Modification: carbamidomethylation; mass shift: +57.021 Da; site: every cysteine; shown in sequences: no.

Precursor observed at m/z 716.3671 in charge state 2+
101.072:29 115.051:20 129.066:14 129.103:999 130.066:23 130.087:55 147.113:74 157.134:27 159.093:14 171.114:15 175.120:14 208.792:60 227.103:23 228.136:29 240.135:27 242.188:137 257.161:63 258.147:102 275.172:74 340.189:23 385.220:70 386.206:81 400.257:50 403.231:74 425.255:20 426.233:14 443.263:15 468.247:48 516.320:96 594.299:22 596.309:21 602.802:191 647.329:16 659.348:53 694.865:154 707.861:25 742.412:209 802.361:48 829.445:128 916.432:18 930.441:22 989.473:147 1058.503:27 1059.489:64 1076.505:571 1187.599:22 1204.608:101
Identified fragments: 147.113 = y1; 275.172 = y2; 403.231 = y3; 516.320 = y4; 742.412 = y6; 829.445 = y7; 989.473 = y8; 1076.505 = y9; 1204.608 = y10; 602.802 = y10^2; 659.348 = y11^2; 115.051 = b1; 228.136 = b2; 443.263 = b4; 916.432 = b8; 129.103 = y1-18; 130.087 = y1-17; 257.161 = y2-18; 258.147 = y2-17; 385.220 = y3-18; 386.206 = y3-17; 1058.503 = y9-18; 1059.489 = y9-17; 594.299 = y10-17^2; 425.255 = b4-18; 426.233 = b4-17; 707.861 = prec-17^2; 227.103 = PE internal; 242.188 = LK internal; 340.189 = PEL internal; 468.247 = PELQ internal; 596.309 = PELQQ internal; 101.072 = imm. Q
Candidate sequences: {"[Carbamyl]-ALKSCSPELQQK": 0.90}
PTMs: carbamylation on the N-terminus
Calculated monoisotopic mass: 1430.7188 Da
Mass error: +0.6 ppm
Share of listed intensity explained: 88%
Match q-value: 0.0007
From protein: Carbonyl reductase [NADPH] 1 (CBR1, P16152)
Position in protein: 146-157
Organism: Homo sapiens
Measured neutral mass: 1430.720 Da

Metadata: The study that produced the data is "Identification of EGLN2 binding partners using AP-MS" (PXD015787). The sample was taken from Homo sapiens. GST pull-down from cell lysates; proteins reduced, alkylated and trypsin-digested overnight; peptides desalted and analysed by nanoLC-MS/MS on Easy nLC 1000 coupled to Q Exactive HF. Sample conditions: material: cell lysate GST pull-down; extract: GST affinity purification, tryptic peptides. The peptides result from digestion with trypsin. The spectra were recorded with HCD fragmentation.